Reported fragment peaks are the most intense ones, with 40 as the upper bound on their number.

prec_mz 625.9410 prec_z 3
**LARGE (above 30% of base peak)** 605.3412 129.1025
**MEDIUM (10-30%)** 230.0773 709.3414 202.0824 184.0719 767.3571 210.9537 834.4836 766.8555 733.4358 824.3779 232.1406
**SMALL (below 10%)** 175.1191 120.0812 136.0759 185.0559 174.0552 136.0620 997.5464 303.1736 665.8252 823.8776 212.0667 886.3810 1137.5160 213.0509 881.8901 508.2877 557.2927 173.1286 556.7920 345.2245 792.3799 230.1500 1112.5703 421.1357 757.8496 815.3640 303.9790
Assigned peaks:
175.12,y1 +R
232.14,y2 +G
345.22,y3 +L
508.29,y4 +Y
605.34,y5 +P
303.17,y5^2
733.44,y6 +K
834.48,y7 +T
997.55,y8 +Y
1112.57,y9 +D
556.79,y9^2
665.83,y10^2 +W[+31.9898]
709.34,y11^2 +S
766.86,y12^2 +D
823.88,y13^2 +N
230.08,b2 +ND
757.85,y12-H2O^2
815.36,y13-NH3^2
212.07,b2-H2O
213.05,b2-NH3
202.08,a2
230.15,internal TK
421.14,internal DSW[+31.9898]
136.08,immonium Y
557.29,y9^2 M+1
767.36,y12^2 M+1
824.38,y13^2 M+1
Best hit: NDNDSW[+31.9898]DYTKPYLGR, 0.90
Modified residues: dioxidation on W6 | Matched intensity: 72% | Bonds covered: 13 of 14 | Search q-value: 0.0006 | Protein: Heterogeneous nuclear ribonucleoprotein L-like (Hnrnpll, Q921F4) | Protein positions: 301-315 | Protein's organism: Mus musculus | Neutral mass: 1874.801 Da | Stretches of unproven order: N1-D2

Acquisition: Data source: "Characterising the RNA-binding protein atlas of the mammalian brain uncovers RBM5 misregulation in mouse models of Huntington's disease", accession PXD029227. The specimen is from Mus musculus. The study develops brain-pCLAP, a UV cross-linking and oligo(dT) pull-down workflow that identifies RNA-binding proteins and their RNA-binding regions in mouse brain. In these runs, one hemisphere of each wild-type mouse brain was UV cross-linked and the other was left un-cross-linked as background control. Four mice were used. Sample details: material: brain hemisphere dissociated cells; genotype: wild type (R6/2 littermate); treatment: UV cross-linked (254 nm); extract: oligo(dT) pull-down of RNA-bound peptides; method: Q Exactive HF, C18 nanoLC, DDA. Cleaved with trypsin. Precursors were fragmented using HCD.